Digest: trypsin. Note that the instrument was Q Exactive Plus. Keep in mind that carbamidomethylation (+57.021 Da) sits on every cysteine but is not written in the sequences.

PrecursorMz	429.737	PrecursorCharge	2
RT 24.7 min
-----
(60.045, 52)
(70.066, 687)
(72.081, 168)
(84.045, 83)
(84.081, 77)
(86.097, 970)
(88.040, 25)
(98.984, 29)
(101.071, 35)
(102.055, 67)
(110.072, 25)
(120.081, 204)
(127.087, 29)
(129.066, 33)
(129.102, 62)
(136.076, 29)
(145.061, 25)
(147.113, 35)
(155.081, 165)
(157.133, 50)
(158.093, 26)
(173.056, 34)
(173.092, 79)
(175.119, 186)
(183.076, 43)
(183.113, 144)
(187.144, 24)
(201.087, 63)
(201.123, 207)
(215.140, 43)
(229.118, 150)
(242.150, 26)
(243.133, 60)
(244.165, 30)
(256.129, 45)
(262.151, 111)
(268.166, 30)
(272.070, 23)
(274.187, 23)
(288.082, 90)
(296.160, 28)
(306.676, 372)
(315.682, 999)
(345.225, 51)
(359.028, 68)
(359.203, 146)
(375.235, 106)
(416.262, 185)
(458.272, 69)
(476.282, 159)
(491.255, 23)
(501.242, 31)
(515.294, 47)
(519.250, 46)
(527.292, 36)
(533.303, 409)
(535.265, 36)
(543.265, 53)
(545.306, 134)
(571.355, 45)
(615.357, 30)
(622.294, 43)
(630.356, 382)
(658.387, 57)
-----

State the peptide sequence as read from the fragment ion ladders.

Charge 2+ and m/z 429.737 put the neutral mass of the precursor at 857.459 Da.

Starting from water plus a proton (19.018), the y series reads from the C-terminus:
y1 175.119: +156.101 = R
y2 274.187: +99.068 = V
y3 345.225: +71.038 = A
y4 416.262: +71.037 = A
y5 545.306: +129.044 = E
y6 658.387: +113.081 = L/I
Gap from the last y ion to MH+: 200.08 = a gap consistent with A + E

From these steps alone: <200.08>LEAAVR. L is written for L/I.

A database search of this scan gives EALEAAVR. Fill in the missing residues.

200.08 = EA (calculated 200.080)
The whole peptide comes to 857.461 Da, against 857.459 measured.

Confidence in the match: near certain
Assigned peaks: y1 at 175.119, y2 at 274.187, y3 at 345.225, y4 at 416.262, y5 at 545.306, y6 at 658.387, b2 at 201.087, y1-17 at 158.093, y5-18 at 527.292, b2-18 at 183.076, b3-18 at 296.160, a1 at 102.055, a2 at 173.092, int. AAV at 242.150, V immonium at 72.081, E-18 immonium at 84.045, L/I immonium at 86.097
Likely interfering peptide: RSTSSFSCLSR (3+), giving y2 at 262.151, y3 at 375.235, b5 at 519.250, y4 at 535.265, y5 at 622.294